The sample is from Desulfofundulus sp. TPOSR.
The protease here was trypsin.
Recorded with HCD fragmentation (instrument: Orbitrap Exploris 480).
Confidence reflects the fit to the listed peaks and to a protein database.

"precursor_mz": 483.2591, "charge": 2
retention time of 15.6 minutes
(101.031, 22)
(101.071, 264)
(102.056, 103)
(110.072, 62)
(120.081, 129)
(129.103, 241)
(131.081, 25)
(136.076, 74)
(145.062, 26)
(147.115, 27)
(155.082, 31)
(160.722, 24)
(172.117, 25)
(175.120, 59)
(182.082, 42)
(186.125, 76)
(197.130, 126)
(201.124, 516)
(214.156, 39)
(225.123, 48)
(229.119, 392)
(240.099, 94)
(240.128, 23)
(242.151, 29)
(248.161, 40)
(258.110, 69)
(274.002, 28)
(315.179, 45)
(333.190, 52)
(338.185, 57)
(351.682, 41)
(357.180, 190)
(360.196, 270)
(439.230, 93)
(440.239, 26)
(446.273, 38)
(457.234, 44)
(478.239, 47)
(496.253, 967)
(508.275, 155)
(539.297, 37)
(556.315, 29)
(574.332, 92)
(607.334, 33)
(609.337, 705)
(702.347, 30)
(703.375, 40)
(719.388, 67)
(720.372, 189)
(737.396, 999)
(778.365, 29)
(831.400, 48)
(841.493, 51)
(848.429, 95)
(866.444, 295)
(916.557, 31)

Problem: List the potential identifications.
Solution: VEQLGTRY (0.99)

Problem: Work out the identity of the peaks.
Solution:
y1 +Y	182.082
y2 +R	338.185
y3 +T	439.230
y4 +G	496.253
y5 +L	609.337
y6 +Q	737.396
y7 +E	866.444
b2 +VE	229.119
b3 +Q	357.180
y4-18	478.239
y6-18	719.388
y6-17	720.372
y6-18^2+	360.196
y7-18	848.429
a2	201.124
internal-QL-28	214.156
internal-EQ-18	240.099
internal-QL	242.151
internal-EQ	258.110
internal-GTR	315.179
imm(Q)	101.071
imm(E)	102.056
imm(Y)	136.076

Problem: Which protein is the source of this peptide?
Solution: Flagellar motor switch protein FliN/FliY (SAMN02745219_01557, A0A1M6FUP9, Desulfofundulus thermosubterraneus), residues 407 to 414.

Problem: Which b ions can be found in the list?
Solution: b2 and b3.

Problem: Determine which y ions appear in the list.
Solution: y1, y2, y3, y4, y5, y6 and y7.

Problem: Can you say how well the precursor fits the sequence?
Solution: Error +6.1 ppm vs. calculated m/z 483.2562.